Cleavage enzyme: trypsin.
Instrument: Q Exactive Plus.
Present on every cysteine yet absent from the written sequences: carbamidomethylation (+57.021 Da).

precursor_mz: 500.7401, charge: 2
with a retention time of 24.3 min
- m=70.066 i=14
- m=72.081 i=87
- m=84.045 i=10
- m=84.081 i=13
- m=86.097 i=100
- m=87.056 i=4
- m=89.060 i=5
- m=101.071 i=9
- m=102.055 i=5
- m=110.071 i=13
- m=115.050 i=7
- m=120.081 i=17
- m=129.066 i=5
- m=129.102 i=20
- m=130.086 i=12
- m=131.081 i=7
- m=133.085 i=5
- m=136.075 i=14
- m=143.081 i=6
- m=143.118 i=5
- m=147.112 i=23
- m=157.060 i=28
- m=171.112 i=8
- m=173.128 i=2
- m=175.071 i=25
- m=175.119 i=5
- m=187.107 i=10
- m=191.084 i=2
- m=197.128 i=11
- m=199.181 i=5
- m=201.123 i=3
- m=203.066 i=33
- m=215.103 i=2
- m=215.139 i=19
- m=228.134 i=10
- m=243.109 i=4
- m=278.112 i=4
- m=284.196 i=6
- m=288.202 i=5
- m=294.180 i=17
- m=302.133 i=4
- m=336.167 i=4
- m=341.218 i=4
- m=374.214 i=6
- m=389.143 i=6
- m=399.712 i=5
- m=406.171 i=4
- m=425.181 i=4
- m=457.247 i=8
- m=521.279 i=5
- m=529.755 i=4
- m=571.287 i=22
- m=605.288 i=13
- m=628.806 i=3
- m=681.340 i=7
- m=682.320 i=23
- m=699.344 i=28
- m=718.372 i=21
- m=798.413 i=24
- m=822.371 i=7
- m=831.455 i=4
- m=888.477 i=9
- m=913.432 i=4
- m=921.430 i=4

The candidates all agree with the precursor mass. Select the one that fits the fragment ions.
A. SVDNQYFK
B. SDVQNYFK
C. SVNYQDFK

Answer: B (SDVQNYFK). Count of matched b and y ions: 7 for A, 10 for B and 4 for C.

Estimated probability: 99%
Ion assignments:
| m/z | ion |
|---|---|
| 147.112 | y_1 |
| 294.180 | y_2 |
| 457.247 | y_3 |
| 571.287 | y_4 |
| 699.344 | y_5 |
| 798.413 | y_6 |
| 399.712 | y_6²⁺ |
| 913.432 | y_7 |
| 203.066 | b_2 |
| 302.133 | b_3 |
| 129.102 | y_1-H2O |
| 130.086 | y_1-NH3 |
| 682.320 | y_5-NH3 |
| 175.071 | a_2 |
| 187.107 | internal DV-CO |
| 215.103 | internal DV |
| 228.134 | internal VQ |
| 243.109 | internal QN |
| 278.112 | internal NY |
| 406.171 | internal QNY |
| 425.181 | internal NYF |
| 72.081 | imm(V) |
| 84.045 | imm(Q-NH3) |
| 84.081 | imm(K-NH3) |
| 87.056 | imm(N) |
| 101.071 | imm(Q) |
| 120.081 | imm(F) |
| 136.075 | imm(Y) |